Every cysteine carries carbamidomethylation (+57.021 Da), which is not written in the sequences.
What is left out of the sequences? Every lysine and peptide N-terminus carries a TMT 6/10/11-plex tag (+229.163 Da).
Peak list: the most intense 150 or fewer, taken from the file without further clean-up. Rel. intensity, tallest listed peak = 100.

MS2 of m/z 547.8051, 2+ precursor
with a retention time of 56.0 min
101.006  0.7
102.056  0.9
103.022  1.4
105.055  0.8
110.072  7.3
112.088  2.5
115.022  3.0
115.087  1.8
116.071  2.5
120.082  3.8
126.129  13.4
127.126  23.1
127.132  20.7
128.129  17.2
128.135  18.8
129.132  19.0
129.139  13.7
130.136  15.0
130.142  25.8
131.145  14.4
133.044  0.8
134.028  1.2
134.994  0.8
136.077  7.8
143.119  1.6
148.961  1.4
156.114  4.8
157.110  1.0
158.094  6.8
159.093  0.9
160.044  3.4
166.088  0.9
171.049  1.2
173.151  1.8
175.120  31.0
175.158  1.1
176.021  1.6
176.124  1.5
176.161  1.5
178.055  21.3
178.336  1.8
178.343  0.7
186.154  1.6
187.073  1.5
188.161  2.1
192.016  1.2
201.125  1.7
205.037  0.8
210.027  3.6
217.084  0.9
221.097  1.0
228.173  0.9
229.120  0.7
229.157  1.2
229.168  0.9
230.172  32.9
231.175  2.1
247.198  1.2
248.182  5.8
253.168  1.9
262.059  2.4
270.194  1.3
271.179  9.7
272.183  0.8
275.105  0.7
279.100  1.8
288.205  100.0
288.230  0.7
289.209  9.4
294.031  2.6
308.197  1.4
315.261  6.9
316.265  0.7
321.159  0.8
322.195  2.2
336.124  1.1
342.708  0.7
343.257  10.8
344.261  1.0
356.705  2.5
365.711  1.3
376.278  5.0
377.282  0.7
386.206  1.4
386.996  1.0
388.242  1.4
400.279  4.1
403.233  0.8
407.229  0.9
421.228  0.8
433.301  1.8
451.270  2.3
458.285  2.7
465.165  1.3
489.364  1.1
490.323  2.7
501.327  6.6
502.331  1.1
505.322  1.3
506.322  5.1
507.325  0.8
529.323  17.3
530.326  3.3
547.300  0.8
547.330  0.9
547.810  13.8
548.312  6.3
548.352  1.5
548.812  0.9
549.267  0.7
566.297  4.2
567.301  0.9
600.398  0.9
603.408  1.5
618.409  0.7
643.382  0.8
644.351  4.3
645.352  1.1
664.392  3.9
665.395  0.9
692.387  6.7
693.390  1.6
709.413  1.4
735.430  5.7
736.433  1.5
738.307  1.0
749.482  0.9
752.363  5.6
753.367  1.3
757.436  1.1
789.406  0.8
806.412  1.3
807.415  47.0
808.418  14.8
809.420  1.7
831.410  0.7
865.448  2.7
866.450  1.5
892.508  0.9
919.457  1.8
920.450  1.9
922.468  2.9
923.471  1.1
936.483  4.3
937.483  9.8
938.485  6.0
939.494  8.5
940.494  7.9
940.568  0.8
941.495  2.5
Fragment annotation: 175.120 y1; 288.205 y2; 403.233 y3; 566.297 y4; 752.363 y6; 343.257 b1; 400.279 b2; 529.323 b3; 692.387 b4; 807.415 b5; 157.110 y1-H2O; 158.094 y1-NH3; 270.194 y2-H2O; 271.179 y2-NH3; 386.206 y3-NH3; 789.406 b5-H2O; 315.261 a1; 501.327 a3; 664.392 a4; 547.810 prec^2; 187.073 internal GE; 201.125 internal DL-CO; 229.120 internal DL; 279.100 internal YD; 465.165 internal GEYD; 102.056 immonium E; 112.088 immonium R-NH3; 136.077 immonium Y; 230.172 cleaved tag; 126.129 tag reporter; 127.126 tag reporter; 127.132 tag reporter; 128.129 tag reporter; 128.135 tag reporter; 129.132 tag reporter; 129.139 tag reporter; 130.136 tag reporter; 130.142 tag reporter; 131.145 tag reporter; 176.124 y1 M+1; 231.175 cleaved tag M+1; 272.183 y2-NH3 M+1; 289.209 y2 M+1; 316.265 a1 M+1; 344.261 b1 M+1; 502.331 a3 M+1; 530.326 b3 M+1; 548.312 prec^2 M+1; 548.812 prec^2 M+2; 567.301 y4 M+1; 665.395 a4 M+1; 693.390 b4 M+1; 753.367 y6 M+1; 808.418 b5 M+1; 809.420 b5 M+2
Peptide candidates:
  LGEYDLR	0.98
Chemical formula: C46[13C]4H80N11[15N]O15 | Calculated mass: 1093.5971 Da | Explained intensity: 72% | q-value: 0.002 | Neutral mass: 1093.596 Da

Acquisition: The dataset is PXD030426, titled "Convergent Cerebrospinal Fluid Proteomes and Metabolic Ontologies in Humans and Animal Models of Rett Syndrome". Species in the dataset: Homo sapiens and Rattus norvegicus. Cleaved with trypsin. Mass spectrometer: Orbitrap Fusion Lumos. Fragmentation method: HCD.